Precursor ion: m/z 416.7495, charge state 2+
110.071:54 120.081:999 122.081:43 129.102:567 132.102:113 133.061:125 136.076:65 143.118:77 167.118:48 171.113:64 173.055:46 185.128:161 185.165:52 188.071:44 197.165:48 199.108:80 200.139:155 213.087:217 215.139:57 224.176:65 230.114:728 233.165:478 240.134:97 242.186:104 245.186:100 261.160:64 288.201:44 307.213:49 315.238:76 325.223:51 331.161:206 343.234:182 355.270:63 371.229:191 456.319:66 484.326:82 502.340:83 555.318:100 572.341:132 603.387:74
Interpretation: FIKITPN
Conf.: 98%
Mods: none
Molecular formula: C40H65N9O10
Theoretical neutral mass: 831.4854 Da
Precursor mass error: -1.2 ppm
Explained intensity: 65%
Cleavages seen: 4 of 6
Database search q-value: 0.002
Observed mass: 831.484 Da
Peptide ends: one end was not made by the enzyme
Residues the ladder does not order: F1-I2, K3-I4
Explained peaks:
- 120.081: F immonium
- 133.061: y1
- 171.113: internal TP-CO
- 199.108: internal TP
- 213.087: y2-NH3
- 215.139: internal IT
- 230.114: y2
- 233.165: a2
- 242.186: internal IK
- 261.160: b2
- 325.223: internal KIT-H2O
- 331.161: y3
- 343.234: internal KIT
- 355.270: internal IKI
- 456.319: internal IKIT
- 484.326: b4-H2O
- 502.340: b4
- 555.318: y5-NH3
- 572.341: y5
- 603.387: b5

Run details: The analysed material came from Caenorhabditis elegans. Experimental condition: strain: syp-4::ha(ie29); gfp::cosa-1(meIs8); genotype: HA-tagged SYP-4, GFP-tagged COSA-1; material: meiotic nuclei from germline; time: young adult (48 hours after L1); medium: peptone-enriched nematode growth medium with E. coli OP50; treatment: bait: anti-HA antibody (SYP-4::HA); extract: anti-HA immunoprecipitation, in-gel digestion. The protease here was chymotrypsin.